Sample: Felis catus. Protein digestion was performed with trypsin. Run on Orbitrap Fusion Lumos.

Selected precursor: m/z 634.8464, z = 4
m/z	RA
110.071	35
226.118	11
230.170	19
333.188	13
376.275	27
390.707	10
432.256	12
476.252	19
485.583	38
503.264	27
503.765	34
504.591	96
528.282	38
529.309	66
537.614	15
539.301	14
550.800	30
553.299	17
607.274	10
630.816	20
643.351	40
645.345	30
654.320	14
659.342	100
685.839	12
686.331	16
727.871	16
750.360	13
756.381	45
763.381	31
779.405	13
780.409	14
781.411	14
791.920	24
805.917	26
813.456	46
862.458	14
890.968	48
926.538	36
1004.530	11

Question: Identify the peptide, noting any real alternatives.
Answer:
- [TMT6plex]-QFEEPRPGFHGVLGINPVTGR, 0.99

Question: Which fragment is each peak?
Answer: immonium H at 110.071, cleaved tag at 230.170, y3 at 333.188, y4 at 432.256, b10+++ at 485.583, b11+++ at 504.591, y5 at 529.309, b12+++ at 537.614, y6 at 643.351, b9++ at 659.342, b10++ at 727.871, b11++ at 756.381, b4 at 763.381, b12++ at 805.917, y8 at 813.456, b13++ at 862.458, b14++ at 890.968, y9 at 926.538, b16++ at 1004.530